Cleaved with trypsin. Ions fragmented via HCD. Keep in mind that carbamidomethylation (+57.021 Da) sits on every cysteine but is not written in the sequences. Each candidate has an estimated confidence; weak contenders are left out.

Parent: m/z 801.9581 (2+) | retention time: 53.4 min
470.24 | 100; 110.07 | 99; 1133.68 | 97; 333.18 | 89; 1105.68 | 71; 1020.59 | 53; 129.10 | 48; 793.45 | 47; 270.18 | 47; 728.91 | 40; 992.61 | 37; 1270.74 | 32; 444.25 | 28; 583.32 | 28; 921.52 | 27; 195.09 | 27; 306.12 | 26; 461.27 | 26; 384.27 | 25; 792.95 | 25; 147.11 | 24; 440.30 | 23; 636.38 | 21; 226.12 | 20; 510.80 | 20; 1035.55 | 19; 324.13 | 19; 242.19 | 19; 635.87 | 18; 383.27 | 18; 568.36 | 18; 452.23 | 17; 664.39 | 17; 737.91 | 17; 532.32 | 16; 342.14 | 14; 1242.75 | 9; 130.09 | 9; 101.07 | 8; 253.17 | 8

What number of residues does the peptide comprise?
It contains 14 residues.

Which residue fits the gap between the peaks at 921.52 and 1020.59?
The observed gap, 99.07, agrees with the residue mass of valine (V), 99.07.

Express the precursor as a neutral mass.
Take the m/z, subtract 1.00728, multiply what remains by 2, and you get 1601.902 Da.

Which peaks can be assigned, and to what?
[(101.07, "imm. Q"), (110.07, "imm. H"), (129.10, "y1-H2O"), (130.09, "y1-NH3"), (147.11, "y1"), (195.09, "int(HG)"), (226.12, "int(QP)"), (306.12, "int(HGE-H2O)"), (324.13, "int(HGE)"), (333.18, "y3"), (440.30, "b4"), (452.23, "y4-H2O"), (461.27, "b8++"), (470.24, "y4"), (510.80, "b9++"), (568.36, "b5"), (583.32, "y5"), (635.87, "b11++"), (636.38, "b11++ isotope"), (664.39, "b12++"), (728.91, "b13++"), (792.95, "prec-H2O++"), (793.45, "prec-NH3++"), (921.52, "b8"), (992.61, "a9"), (1020.59, "b9"), (1035.55, "y9"), (1105.68, "a10"), (1133.68, "b10"), (1242.75, "a11"), (1270.74, "b11")]

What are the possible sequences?
GLLRQPQQVIHGEK, very high

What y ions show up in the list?
y1, y3, y4, y5 and y9.

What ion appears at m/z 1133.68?
That peak, m/z 1133.68, is b10: the first 10 residues (GLLRQPQQVI), charge 1+.

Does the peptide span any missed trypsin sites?
Missed after R4; count 1.